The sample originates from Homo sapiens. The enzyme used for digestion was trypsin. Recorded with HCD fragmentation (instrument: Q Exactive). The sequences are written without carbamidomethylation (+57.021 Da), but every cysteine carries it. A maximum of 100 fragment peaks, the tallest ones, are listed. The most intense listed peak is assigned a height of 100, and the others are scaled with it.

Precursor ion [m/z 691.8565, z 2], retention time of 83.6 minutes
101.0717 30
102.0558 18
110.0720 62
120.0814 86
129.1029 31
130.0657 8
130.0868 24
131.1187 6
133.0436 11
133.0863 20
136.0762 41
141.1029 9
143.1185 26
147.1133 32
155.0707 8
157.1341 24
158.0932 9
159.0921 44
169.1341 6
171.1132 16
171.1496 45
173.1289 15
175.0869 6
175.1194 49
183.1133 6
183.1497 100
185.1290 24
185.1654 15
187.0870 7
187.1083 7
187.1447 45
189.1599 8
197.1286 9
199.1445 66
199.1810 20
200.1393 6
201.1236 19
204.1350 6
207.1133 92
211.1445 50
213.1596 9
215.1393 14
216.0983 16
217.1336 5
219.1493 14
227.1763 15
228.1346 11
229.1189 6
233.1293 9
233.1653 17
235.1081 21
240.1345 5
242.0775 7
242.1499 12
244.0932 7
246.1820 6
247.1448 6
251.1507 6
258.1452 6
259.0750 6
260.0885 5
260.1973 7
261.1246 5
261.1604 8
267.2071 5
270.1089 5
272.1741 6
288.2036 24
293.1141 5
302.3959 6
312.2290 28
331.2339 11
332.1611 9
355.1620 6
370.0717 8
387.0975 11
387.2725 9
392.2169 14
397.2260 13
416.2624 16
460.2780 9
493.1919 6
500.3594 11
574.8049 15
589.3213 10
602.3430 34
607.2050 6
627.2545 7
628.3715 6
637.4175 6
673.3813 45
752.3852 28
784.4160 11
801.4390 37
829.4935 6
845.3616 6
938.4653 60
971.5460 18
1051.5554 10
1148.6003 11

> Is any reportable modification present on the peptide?
None.

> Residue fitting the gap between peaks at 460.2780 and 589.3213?
They sit 129.0433 apart, and that matches glutamate (E) (residue mass 129.0426).

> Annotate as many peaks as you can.
- y1, 147.1133
- y2, 260.1973
- y3, 331.2339
- y4, 460.2780
- y5, 589.3213
- y6, 752.3852
- y7, 938.4653
- y8, 1051.5554
- y9, 1148.6003
- y9^2, 574.8049
- b2, 235.1081
- b3, 332.1611
- y1-H2O, 129.1029
- y1-NH3, 130.0868
- a2, 207.1133
- int. PLW, 397.2260
- int. YEEA, 493.1919
- imm(E), 102.0558
- imm(F), 120.0814
- imm(Y), 136.0762
- imm(W), 159.0921

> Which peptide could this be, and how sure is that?
SFPLWYEEALK (confidence 0.99)

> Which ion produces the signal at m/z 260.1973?
m/z 260.1973 is identified as y2, representing the last 2 residues (LK), charge 1+.

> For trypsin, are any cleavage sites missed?
It has none.

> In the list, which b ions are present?
b2 and b3.

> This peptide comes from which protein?
Melanoma-associated antigen 10 (MAGEA10, P43363), residues 325 to 335.